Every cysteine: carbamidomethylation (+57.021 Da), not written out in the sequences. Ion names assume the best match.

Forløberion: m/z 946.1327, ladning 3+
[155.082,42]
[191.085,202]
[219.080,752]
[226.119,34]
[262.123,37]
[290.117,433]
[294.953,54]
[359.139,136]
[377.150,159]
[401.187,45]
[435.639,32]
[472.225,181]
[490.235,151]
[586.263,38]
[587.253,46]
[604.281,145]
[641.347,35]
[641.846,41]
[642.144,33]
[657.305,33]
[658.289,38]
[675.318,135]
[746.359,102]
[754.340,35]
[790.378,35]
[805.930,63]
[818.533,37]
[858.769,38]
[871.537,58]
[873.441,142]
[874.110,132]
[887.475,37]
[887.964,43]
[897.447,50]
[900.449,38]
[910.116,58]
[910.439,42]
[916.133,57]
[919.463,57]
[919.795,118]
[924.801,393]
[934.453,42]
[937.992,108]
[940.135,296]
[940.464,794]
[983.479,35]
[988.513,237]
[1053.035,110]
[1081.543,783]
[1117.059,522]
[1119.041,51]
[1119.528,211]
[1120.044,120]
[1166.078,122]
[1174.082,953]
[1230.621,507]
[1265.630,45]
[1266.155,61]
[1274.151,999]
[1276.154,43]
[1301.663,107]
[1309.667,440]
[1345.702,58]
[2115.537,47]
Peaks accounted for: 155.082 b2-CH4SO, 191.085 a2, 219.080 b2, 226.119 b3-CH4SO, 262.123 a3, 290.117 b3, 359.139 b4-H2O, 377.150 b4, 472.225 b5-H2O, 490.235 b5, 586.263 b6-H2O, 587.253 b6-NH3, 604.281 b6, 641.347 y11++, 641.846 y11++ isotope, 657.305 b7-H2O, 658.289 b7-NH3, 675.318 b7, 805.930 y14++, 871.537 y7, 873.441 y24+++, 887.475 y15++, 924.801 parent-CH4SO+++, 937.992 y16++, 940.135 parent-H2O+++, 940.464 parent-NH3+++, 988.513 y17++, 1053.035 y18++, 1081.543 y19++, 1117.059 y20++, 1174.082 y21++, 1230.621 y22++, 1265.630 y23-NH3++, 1274.151 y23++, 1309.667 y24++
Top candidate: M[+15.9949]AASLNAGETTYSLEHASDLRVEVQK
Assignment confidence: high
Lower-ranked matches: none found
Modified residues: oxidation on M1
Chemical formula: C119H194N34O44S
Backbone bonds with an ion: 13 of 25
From protein: Rabenosyn-5 (RBSN, Q9H1K0)
Protein positions: 299-324
Residues the ladder does not order: M1-A2, S13-E15, H16-D19, L20-K26

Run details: Origin (species): Homo sapiens. The enzyme used for digestion was trypsin. The experiment used HCD for fragmentation.